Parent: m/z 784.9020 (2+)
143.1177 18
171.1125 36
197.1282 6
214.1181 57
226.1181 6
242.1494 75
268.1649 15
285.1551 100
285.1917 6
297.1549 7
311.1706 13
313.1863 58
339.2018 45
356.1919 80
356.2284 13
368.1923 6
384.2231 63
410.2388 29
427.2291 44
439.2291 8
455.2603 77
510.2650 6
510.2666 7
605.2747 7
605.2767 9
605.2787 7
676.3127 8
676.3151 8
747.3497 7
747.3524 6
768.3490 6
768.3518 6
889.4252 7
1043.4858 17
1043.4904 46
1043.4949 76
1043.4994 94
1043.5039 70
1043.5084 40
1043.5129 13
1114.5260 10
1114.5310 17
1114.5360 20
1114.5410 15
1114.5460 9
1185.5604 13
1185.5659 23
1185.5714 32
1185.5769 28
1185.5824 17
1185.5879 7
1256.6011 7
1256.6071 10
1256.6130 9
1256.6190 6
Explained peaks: [(143.1177, "a2"), (171.1125, "b2"), (214.1181, "internal AAA"), (226.1181, "internal APG"), (242.1494, "b3"), (285.1551, "internal AAAA"), (285.1917, "a4"), (297.1549, "internal AAPG"), (311.1706, "internal AAAP"), (313.1863, "b4"), (356.2284, "a5"), (368.1923, "internal PGAAA"), (384.2231, "b5"), (439.2291, "internal PGAAAA"), (455.2603, "b6"), (605.2767, "y5"), (676.3151, "y6"), (747.3524, "y7"), (889.4252, "y9"), (1043.4994, "y11"), (1114.5360, "y12"), (1185.5769, "y13"), (1256.6130, "y14")]
Proposed sequence: AVAAAAAPGAAAAAEEEK [0.99]
Modified residues: none
Formula: C66H109N19O25
Theoretical neutral mass: 1567.7842 Da
Error: +3.3 ppm
Share of listed intensity explained: 51%
Bond coverage: 10 of 17
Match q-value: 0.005
Precursor neutral mass: 1567.789 Da
Termini: one end was not made by the enzyme

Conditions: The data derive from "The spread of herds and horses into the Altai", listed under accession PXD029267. Ancient human dental calculus from Bronze and Iron Age burials was analysed by shotgun proteomics to detect dietary (dairy) proteins and their animal sources over time. Samples span the Early Bronze Age to the Late Iron Age, and some individuals were extracted twice with different protocols. The sample: organism: Homo sapiens; material: dental calculus (ancient). Cleavage enzyme: trypsin. For these measurements the instrument was Q Exactive HF.